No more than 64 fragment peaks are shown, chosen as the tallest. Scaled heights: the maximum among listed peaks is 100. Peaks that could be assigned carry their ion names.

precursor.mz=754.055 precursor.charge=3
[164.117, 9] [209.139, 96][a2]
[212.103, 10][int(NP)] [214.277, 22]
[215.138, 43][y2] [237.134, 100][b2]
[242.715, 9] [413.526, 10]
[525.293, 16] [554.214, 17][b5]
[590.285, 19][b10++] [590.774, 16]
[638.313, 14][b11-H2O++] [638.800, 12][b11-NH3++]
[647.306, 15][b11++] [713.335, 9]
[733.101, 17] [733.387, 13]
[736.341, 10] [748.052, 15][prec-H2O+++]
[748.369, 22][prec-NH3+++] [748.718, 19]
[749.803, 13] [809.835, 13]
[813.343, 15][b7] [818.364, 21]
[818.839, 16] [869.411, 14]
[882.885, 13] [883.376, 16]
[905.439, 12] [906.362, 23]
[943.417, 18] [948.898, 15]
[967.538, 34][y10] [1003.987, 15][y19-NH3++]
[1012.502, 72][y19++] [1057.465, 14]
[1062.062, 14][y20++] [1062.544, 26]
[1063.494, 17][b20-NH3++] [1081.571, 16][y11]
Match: HVSDDMKTHKNPALKAQSGPV
Est. probability: 0.90
Other possibilities: n/a
Mods: none; Formula: C96H158N30O31S; Calculated mass: 2259.1430 Da; Intensity explained: 60%; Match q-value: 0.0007; From protein: Adenylyl cyclase-associated protein 1 (CAP1, Q01518); Residues: 273-293; Taxon: Homo sapiens

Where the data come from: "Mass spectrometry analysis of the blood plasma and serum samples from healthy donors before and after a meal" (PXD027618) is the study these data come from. The biological material was derived from Homo sapiens. Sample conditions: material: blood serum; clinical group: healthy; extract: endogenous peptides (below 10 kDa ultrafiltrate, C18 desalted). The peptides under study were measured in the absence of a protease digestion step. Which instrument? Q Exactive HF.